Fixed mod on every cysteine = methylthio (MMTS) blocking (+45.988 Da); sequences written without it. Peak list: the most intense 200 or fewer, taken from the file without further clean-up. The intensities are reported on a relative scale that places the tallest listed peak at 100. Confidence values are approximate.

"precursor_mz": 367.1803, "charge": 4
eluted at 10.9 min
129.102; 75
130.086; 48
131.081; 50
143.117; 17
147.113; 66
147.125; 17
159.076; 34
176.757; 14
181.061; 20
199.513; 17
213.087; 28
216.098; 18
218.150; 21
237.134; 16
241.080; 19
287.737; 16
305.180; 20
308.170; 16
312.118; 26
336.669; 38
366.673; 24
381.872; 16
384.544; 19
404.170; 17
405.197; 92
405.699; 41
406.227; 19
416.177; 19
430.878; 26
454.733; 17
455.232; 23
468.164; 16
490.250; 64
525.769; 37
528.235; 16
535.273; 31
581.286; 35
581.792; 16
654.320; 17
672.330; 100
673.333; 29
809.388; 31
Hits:
#1 ASQEAAVHHETSAK, 99%
Mods: none
Monoisotopic mass: 1464.6957 Da
Precursor error: -2.5 ppm
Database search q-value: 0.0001
Fragment ions: 672.33 -> y6, 405.20 -> y7^2, 129.10 -> y1-H2O, 147.11 -> y1, 490.25 -> y9^2, 131.08 -> a2, 130.09 -> y1-NH3, 405.70 -> y7^2+i, 336.67 -> y6^2, 525.77 -> y10^2, 581.29 -> y11-H2O^2, 159.08 -> b2, 535.27 -> y5, 809.39 -> y7, 673.33 -> y6+i, 218.15 -> y2, 305.18 -> y3, 406.23 -> y4, 416.18 -> b4, 216.10 -> int SQ, 454.73 -> y8^2, 404.17 -> int HHE, 654.32 -> y12^2, 237.13 -> int VH, 308.17 -> int AVH, 581.79 -> y11-H2O^2+i

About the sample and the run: This one is from Marchantia polymorpha. The protease here was trypsin. Instrument: Orbitrap Exploris 480; fragmentation: HCD.